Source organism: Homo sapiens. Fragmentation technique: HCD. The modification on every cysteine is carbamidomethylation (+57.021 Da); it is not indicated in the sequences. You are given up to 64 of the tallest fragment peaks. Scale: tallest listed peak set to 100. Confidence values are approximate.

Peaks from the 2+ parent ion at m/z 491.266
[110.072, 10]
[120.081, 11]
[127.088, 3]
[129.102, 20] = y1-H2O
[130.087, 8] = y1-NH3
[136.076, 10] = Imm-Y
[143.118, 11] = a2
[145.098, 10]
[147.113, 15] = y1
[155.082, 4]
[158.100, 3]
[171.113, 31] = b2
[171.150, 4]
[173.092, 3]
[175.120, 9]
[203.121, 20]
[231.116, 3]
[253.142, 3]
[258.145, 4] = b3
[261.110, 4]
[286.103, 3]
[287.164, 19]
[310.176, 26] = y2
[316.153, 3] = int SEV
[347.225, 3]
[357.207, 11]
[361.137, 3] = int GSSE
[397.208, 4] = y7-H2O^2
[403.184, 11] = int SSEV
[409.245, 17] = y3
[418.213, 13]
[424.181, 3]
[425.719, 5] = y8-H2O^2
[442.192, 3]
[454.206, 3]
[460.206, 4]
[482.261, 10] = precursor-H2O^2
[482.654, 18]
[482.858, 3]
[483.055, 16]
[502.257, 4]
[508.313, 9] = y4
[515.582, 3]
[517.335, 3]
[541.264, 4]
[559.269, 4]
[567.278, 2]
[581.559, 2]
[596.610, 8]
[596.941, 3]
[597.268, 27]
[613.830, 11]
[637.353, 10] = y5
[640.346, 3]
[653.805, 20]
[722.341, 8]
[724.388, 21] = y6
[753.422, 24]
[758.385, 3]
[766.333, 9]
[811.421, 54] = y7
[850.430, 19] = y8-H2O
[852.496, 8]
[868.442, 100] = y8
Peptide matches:
1. LGSSEVVYK, 0.99
Formula: C44H72N10O15 | Theoretical neutral mass: 980.5179 Da | Bonds covered: 8 of 8 | From protein: Protein transport protein Sec31B (SEC31B, Q9NQW1) | Position in protein: 290-298